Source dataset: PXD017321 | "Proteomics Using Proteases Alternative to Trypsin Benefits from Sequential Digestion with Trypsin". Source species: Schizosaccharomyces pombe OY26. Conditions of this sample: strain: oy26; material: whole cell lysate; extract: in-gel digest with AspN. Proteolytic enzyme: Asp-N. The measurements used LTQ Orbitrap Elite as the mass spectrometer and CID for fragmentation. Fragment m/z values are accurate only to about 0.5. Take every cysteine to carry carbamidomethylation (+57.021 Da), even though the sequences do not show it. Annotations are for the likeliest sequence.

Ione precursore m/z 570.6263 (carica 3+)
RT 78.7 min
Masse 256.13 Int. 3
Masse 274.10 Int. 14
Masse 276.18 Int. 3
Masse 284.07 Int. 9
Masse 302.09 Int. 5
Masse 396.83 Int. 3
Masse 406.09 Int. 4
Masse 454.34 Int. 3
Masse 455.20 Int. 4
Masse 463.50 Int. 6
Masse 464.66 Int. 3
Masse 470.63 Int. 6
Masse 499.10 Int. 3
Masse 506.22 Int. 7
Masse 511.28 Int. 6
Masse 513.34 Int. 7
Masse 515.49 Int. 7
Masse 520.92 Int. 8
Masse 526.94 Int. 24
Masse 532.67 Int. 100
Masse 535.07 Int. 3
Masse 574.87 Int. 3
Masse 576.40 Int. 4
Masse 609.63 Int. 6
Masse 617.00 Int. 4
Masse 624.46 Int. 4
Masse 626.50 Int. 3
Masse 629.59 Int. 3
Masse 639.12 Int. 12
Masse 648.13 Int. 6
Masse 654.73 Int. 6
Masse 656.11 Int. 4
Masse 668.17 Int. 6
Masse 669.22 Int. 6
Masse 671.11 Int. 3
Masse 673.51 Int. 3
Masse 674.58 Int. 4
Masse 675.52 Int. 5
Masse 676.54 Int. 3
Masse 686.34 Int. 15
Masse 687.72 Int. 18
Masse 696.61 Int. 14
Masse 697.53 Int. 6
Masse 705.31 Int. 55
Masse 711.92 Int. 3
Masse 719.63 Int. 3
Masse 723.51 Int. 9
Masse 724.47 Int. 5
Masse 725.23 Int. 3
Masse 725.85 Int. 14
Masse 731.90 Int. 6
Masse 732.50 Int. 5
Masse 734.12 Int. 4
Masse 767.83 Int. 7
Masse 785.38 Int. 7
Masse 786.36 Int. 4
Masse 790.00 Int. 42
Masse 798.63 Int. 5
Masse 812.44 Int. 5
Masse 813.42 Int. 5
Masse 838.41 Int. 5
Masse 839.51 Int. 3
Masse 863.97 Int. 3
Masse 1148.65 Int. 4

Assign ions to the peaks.
686.34 -> y5, 785.38 -> y6, 705.31 -> y11(2+), 532.67 -> y12(3+), 302.09 -> b2, 812.44 -> b6, 463.50 -> b7(2+), 725.85 -> b11(2+), 284.07 -> b2-18, 274.10 -> a2, 786.36 -> y6+i

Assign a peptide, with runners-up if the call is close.
DWPREKLVDYFKN - almost certain